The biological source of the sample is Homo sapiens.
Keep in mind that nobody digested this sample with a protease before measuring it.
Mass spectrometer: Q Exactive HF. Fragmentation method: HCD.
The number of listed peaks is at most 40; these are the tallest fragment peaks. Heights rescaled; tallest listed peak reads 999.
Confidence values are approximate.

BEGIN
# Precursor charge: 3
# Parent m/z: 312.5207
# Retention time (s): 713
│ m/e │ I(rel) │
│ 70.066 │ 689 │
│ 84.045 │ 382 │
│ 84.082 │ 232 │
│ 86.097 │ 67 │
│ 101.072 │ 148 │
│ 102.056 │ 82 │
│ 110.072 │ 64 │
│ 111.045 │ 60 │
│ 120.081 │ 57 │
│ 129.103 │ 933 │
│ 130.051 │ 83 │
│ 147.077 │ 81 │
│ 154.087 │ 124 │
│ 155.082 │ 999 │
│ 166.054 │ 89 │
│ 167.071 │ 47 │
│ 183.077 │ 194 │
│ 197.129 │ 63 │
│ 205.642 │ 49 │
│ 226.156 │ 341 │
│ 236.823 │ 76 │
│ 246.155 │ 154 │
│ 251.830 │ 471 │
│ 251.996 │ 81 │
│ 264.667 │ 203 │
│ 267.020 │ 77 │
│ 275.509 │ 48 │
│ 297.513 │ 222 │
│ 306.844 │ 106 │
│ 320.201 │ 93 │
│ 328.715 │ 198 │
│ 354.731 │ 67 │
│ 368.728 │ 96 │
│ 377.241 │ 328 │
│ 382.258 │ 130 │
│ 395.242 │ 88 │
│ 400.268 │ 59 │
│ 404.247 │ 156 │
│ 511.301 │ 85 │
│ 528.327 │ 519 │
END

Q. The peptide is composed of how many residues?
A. Number of residues: 8.

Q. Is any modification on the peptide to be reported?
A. The answer is yes: cyclisation to pyroglutamate on the N-terminus.

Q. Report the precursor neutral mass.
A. The m/z less the proton mass (1.00728), all multiplied by 3, is 934.540 Da.

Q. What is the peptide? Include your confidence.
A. {"(pyro)-QAPKPRKQ": "confident, 99%"}

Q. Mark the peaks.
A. a2 = 155.082; immonium P = 70.066; y4 = 528.327; y6+++ = 251.830; a1 = 84.045; int. PK = 226.156; y6++ = 377.241; immonium K-NH3 = 84.082; y4++ = 264.667; y5++ = 328.715; b2 = 183.077; y7-NH3++ = 404.247; immonium Q = 101.072; int. KPR = 382.258; parent-NH3+++ = 306.844; y6-NH3++ = 368.728; y5-NH3++ = 320.201; b7++ = 395.242; y4-NH3 = 511.301; y1-NH3 = 130.051; y1 = 147.077; y7+++ = 275.509